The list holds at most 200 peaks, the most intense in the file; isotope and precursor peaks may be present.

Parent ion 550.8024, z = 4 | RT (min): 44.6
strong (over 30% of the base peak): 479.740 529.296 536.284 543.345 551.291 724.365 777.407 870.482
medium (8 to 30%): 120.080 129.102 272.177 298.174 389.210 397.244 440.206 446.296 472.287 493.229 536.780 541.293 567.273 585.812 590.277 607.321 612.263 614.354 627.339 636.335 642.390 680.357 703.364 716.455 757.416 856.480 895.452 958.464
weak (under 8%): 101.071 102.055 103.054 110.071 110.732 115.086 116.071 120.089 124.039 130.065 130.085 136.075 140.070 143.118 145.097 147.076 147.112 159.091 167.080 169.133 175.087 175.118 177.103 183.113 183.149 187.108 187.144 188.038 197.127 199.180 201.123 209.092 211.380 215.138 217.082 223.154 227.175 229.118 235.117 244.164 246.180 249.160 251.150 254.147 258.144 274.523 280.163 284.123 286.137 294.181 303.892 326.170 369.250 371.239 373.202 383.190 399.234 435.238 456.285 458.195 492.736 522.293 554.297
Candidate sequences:
1) KFSDVFPHLVTATDVPSLVK (high, 90%)
Calculated monoisotopic mass: 2199.1940 Da; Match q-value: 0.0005
Fragment matches: y(5) (543.345), b(8)²⁺ (479.740), b(9)²⁺ (536.284), b(6) (724.365), b(10)²⁺ (585.812), b(11)-H2O²⁺ (627.339), b(11)²⁺ (636.335), b(8) (958.464), y(1)-H2O (129.102), internal-PSL (298.174), immonium F (120.080), y(4) (446.296), y(5)²⁺ (272.177), internal-VPSL (397.244), y(1) (147.112), y(2) (246.180), internal-PSL-H2O (280.163), y(1)-NH3 (130.085), y(4)-NH3²⁺ (215.138), immonium H (110.071)

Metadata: Biological source: Polytomella sp. SAG 198.80. Sample conditions: strain: SAG 198.80; material: cells; medium: HAP medium with acetate (1 gC/L); time: exponential growth phase. Digested with trypsin. Source instrument: Q Exactive HF.